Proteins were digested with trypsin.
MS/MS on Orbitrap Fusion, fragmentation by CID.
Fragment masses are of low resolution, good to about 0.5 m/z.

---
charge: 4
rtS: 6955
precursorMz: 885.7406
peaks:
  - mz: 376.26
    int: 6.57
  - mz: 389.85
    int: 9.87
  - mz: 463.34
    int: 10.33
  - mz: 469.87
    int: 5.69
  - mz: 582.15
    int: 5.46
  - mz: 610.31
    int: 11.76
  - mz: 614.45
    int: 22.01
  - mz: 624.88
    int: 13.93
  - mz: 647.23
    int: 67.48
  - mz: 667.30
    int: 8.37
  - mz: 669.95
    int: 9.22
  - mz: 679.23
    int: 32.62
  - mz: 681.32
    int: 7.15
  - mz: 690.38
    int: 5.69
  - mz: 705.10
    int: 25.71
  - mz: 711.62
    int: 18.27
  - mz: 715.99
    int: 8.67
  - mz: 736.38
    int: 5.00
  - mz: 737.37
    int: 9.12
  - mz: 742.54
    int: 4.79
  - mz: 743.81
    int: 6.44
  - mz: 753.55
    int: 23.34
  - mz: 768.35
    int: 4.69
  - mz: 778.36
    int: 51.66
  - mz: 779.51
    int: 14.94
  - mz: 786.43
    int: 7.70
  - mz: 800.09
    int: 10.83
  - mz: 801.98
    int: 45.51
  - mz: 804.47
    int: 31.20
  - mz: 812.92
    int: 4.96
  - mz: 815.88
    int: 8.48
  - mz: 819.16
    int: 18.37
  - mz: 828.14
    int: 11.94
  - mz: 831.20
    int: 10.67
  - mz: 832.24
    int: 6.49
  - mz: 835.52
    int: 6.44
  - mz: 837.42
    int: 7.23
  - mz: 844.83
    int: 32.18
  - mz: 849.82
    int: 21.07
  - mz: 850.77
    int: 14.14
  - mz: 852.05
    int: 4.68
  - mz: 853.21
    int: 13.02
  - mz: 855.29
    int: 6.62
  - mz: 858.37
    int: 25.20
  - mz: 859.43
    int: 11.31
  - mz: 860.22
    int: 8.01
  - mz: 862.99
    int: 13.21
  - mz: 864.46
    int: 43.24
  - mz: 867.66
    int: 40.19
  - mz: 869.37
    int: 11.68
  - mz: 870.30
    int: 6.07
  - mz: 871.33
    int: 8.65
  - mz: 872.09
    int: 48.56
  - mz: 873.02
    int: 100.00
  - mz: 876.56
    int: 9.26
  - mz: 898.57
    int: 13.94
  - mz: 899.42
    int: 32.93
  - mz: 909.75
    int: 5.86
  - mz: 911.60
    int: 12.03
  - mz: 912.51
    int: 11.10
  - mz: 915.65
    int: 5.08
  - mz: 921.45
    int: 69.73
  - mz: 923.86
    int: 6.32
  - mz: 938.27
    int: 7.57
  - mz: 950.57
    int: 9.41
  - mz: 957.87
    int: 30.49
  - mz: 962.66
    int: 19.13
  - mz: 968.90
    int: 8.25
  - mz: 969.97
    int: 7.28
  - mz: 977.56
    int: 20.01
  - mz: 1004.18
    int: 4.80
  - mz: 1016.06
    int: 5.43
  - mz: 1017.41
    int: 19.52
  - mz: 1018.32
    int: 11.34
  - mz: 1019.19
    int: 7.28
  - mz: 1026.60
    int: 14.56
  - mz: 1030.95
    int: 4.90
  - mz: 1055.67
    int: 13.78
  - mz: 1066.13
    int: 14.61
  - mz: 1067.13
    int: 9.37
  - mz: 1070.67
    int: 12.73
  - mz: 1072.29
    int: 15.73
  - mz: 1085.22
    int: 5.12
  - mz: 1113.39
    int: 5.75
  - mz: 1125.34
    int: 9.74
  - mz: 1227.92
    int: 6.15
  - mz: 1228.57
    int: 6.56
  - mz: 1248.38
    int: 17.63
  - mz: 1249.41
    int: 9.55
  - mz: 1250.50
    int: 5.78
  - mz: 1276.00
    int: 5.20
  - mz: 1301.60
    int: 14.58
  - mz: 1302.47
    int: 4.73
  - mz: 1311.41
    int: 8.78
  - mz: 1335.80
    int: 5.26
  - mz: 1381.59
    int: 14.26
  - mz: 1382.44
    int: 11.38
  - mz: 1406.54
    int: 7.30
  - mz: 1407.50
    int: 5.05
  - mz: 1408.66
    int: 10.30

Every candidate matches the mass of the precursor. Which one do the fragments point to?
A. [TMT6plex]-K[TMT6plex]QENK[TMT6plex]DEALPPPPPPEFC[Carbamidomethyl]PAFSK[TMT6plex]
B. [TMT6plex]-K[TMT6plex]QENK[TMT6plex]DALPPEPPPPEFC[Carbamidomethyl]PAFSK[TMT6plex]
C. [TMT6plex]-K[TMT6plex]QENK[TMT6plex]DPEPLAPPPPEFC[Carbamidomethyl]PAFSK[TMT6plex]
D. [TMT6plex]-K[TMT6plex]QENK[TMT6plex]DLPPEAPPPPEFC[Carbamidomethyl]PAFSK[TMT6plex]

(A)
b and y ions matched in the spectrum: 39 for A, 33 for B, 34 for C and 36 for D.

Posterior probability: 99%
Fragment matches: 376.26 [y(1)], 463.34 [y(2)], 610.31 [y(3)], 681.32 [y(4)], 778.36 [y(5)], 389.85 [y(5)^2], 469.87 [y(6)^2], 1408.66 [y(10)], 705.10 [y(10)^2], 753.55 [y(11)^2], 801.98 [y(12)^2], 899.42 [y(14)^2], 1113.39 [y(18)^2], 715.99 [b(6)^2], 815.88 [b(8)^2], 679.23 [b(12)^3], 711.62 [b(13)^3], 1301.60 [b(17)^2], 1055.67 [y(17)^2 or b(22)^3], 779.51 [y(5)+i]